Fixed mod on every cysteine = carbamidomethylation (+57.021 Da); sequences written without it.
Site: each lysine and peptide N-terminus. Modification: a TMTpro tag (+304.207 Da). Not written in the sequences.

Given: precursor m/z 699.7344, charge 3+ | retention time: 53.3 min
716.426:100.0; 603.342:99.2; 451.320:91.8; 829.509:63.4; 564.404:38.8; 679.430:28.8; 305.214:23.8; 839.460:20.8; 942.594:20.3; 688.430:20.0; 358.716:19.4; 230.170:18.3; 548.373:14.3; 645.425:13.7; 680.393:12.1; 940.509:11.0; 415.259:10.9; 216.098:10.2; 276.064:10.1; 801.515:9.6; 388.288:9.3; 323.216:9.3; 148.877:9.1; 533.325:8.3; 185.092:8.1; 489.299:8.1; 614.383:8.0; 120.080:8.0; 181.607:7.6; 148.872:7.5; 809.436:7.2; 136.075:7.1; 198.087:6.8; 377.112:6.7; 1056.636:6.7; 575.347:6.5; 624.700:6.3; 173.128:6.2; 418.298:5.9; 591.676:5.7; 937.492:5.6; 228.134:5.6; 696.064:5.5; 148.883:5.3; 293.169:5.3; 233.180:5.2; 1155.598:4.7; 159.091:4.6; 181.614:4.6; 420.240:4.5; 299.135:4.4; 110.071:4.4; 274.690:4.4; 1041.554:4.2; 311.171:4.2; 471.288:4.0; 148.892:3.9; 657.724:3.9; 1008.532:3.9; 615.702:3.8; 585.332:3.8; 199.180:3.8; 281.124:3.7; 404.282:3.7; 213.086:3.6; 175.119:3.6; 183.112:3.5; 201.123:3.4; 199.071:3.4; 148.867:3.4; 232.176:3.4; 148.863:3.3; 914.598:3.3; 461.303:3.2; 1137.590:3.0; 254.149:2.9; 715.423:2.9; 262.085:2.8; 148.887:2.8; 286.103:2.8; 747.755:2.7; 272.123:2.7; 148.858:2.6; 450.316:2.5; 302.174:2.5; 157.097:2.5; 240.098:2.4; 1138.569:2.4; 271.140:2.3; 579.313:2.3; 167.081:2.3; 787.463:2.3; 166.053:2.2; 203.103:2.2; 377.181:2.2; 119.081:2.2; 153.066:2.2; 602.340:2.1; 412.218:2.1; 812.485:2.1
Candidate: PSNLLLNTTCDLK [90%]; else PSNLLINTTCDLK [10%]
I/L variants: identical fragment masses.
Modifications: only the fixed ones
Molecular formula: C79[13C]14H159N19[15N]4O28S
Matched intensity: 64%
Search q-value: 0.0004
Precursor neutral mass: 2096.181 Da
Residues whose order the peaks leave open: P1-S2
Fragment annotation (best match): b4+ (716.426); b3+ (603.342); y1+ (451.320); b5+ (829.509); y2+ (564.404); y3+ (679.430); cleaved tag (305.214); y4+ (839.460); b6+ (942.594); a4+ (688.430); y5+ (940.509); internal NT (216.098); internal CD (276.064); a5+ (801.515); internal TT-H2O (185.092); b2+ (489.299); internal NT-H2O (198.087); internal TCD (377.112); b7+ (1056.636); a3+ (575.347); internal NL (228.134); y7+ (1155.598); y6+ (1041.554); b2-H2O+ (471.288); b3-H2O+ (585.332); a6+ (914.598); a2+ (461.303); y7-H2O+ (1137.590); internal TC (262.085); y7-NH3+ (1138.569); internal TT (203.103); b5-NH3+ (812.485)

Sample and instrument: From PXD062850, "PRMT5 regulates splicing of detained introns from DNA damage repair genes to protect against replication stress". The sample derives from Homo sapiens. Sample conditions: material: Merkel cell carcinoma cells. The protease here was trypsin. Run on Orbitrap Eclipse, fragmented with HCD.